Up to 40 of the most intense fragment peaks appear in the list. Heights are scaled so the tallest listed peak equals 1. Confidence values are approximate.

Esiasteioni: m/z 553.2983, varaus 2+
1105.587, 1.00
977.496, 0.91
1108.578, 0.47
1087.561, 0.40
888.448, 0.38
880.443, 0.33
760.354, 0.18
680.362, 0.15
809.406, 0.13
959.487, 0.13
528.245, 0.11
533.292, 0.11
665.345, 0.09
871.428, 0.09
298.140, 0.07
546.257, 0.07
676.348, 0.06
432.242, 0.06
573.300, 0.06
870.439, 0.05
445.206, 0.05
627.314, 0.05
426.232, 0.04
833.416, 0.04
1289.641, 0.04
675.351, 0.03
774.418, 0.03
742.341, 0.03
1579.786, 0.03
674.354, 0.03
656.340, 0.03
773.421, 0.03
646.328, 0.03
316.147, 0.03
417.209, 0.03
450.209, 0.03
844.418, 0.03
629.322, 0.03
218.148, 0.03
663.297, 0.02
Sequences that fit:
1. KPAEFTVDAK: 0.99
Modifications: none | Molecular formula: C50H80N12O16 | Theoretical neutral mass: 1104.5815 Da | Matched intensity: 69% | Bonds covered: 9 of 9 | Neutral mass: 1104.582 Da | Stretches of unproven order: none
Peak assignments:
218.148	y2
432.242	y4
533.292	y5
680.362	y6
809.406	y7
880.443	y8
977.496	y9
426.232	b4
573.300	b5
674.354	b6
773.421	b7
888.448	b8
959.487	b9
316.147	y3-NH3
656.340	b6-H2O
870.439	b8-H2O
871.428	b8-NH3
1105.587	parent
298.140	internal-PAE
445.206	internal-PAEF
546.257	internal-PAEFT

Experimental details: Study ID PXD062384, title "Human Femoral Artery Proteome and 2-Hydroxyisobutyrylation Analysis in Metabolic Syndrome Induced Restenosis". Source organism: Homo sapiens. Protease: trypsin. The experiment used timsTOF Pro as its mass spectrometer. Fragment m/z values are singly charged equivalents where a charge could be assigned, and as recorded otherwise.